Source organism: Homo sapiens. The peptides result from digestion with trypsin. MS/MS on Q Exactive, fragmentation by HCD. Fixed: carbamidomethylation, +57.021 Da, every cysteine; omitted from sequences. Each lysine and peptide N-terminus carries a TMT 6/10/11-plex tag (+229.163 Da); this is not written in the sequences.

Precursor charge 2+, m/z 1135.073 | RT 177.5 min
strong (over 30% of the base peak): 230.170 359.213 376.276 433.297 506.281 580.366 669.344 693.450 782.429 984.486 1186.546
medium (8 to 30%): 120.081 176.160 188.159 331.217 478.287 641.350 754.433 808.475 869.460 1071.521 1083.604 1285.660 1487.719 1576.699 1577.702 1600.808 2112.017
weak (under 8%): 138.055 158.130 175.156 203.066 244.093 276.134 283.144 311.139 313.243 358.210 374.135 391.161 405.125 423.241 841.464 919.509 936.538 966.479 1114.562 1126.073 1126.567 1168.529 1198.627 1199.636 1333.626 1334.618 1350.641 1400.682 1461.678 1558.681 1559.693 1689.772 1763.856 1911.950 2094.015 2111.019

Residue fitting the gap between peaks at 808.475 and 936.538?
The separation is 128.063, consistent with glutamine (Q) at residue mass 128.059.

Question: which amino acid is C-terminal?
Lysine, symbol K.

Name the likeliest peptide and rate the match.
EFYLSDSDFQDIFGK (99%)

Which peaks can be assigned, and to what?
230.170 tag ion | 359.213 b1 | 669.344 b3 | 506.281 b2 | 433.297 y2 | 580.366 y3 | 693.450 y4 | 782.429 b4 | 1186.546 b8 | 984.486 b6 | 376.276 y1 | 641.350 a3 | 331.217 a1 | 478.287 a2 | 1577.702 b11 M+1 | 1576.699 b11 | 1083.604 y7 | 808.475 y5 | 1285.660 y9 | 1487.719 y11 | 869.460 b5 | 754.433 a4 | 120.081 immonium F | 1600.808 y12 | 1071.521 b7 | 936.538 y6 | 1461.678 b10 | 1689.772 b12 | 1333.626 b9 | 1199.636 y8 M+1 | 1400.682 y10 | 1126.567 p-NH3++ | 1559.693 b11-H2O M+1 | 1763.856 y13 | 283.144 int. FY-CO | 311.139 int. FY | 1198.627 y8 | 1168.529 b8-H2O | 203.066 int. SD | 1558.681 b11-H2O | 966.479 b6-H2O | 405.125 int. SDSD | 244.093 int. QD | 391.161 int. DFQ | 276.134 int. FQ | 919.509 y6-NH3 | 841.464 a5 | 1126.073 p-H2O++

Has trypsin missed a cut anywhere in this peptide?
None were missed.

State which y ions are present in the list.
y1, y2, y3, y4, y5, y6, y7, y8, y9, y10, y11, y12 and y13.

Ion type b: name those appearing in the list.
b1, b2, b3, b4, b5, b6, b7, b8, b9, b10, b11 and b12.

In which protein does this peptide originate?
Villin-like protein (VILL, O15195), residues 819 to 833.